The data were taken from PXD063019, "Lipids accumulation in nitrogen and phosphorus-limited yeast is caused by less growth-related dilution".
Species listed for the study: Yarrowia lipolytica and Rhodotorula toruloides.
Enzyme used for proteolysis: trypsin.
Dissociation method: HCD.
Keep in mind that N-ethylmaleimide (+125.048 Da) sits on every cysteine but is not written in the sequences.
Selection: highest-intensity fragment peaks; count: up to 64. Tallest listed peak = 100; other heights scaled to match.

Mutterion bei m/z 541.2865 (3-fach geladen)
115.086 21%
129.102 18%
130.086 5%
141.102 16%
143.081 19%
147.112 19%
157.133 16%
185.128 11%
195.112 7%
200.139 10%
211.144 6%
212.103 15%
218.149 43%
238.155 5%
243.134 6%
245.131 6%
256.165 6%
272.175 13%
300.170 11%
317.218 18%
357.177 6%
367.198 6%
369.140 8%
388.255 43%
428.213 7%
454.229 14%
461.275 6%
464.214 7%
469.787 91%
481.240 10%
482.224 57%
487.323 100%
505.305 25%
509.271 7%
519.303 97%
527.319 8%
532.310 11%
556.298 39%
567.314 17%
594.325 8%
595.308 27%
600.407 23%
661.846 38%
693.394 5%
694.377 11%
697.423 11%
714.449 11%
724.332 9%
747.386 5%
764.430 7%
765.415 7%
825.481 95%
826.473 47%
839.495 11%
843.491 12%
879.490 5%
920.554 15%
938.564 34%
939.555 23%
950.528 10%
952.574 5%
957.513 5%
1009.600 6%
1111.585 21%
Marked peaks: 147.11 [y1] | 957.51 [y8] | 1111.59 [y10] | 556.30 [y10++] | 661.85 [y12++] | 300.17 [b2] | 129.10 [y1-H2O] | 130.09 [y1-NH3] | 272.18 [a2]
What it could be:
#1 IWPNPGPLNTTFHK	very likely, 90%
Mods: none; Bond coverage: 4 of 13; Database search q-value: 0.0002; Measured neutral mass: 1620.838 Da; Order taken from the database: I1-W2, P3-N4, P5-G6, P7-H13